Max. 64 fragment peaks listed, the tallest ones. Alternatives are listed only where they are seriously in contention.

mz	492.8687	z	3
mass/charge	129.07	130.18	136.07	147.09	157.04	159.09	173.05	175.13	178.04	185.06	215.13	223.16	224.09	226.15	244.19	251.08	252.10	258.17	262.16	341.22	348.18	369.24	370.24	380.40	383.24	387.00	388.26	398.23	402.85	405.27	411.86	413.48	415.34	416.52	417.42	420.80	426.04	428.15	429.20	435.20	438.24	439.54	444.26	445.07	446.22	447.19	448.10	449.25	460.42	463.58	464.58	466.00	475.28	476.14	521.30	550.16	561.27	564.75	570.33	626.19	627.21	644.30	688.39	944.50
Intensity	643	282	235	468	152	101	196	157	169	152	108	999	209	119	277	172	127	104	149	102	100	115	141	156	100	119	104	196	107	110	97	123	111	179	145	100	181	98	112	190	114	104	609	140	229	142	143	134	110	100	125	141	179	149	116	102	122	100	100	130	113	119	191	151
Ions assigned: 129.07: y1-18; 136.07: Imm-Y; 147.09: y1; 223.16: a2; 251.08: b2; 262.16: y2; 415.34: y8-98^2+; 429.20: y4-17; 435.20: b4; 446.22: y4; 460.42: precursor-98^3+; 550.16: b5; 564.75: b10^2+ or y11-98^2+; 570.33: y10^2+; 644.30: y6-98
Hits:
- SYSPDGKES[+79.9663]PSDK	strong, 90%
- SYSPDGKESPS[+79.9663]DK	very weak, 5%
Too few site-determining ions to place the modification firmly.
Calculated mass: 1475.5817 Da | Intensity explained: 34% | Backbone bonds with an ion: 7 of 12 | Observed mass: 1475.584 Da | Order not fixed by the main ion series: S1-Y2, G6-S9, P10-S11

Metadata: The sample material stems from Mus musculus. Source instrument: Orbitrap Fusion Lumos. Fragment m/z values are accurate only to about 0.5.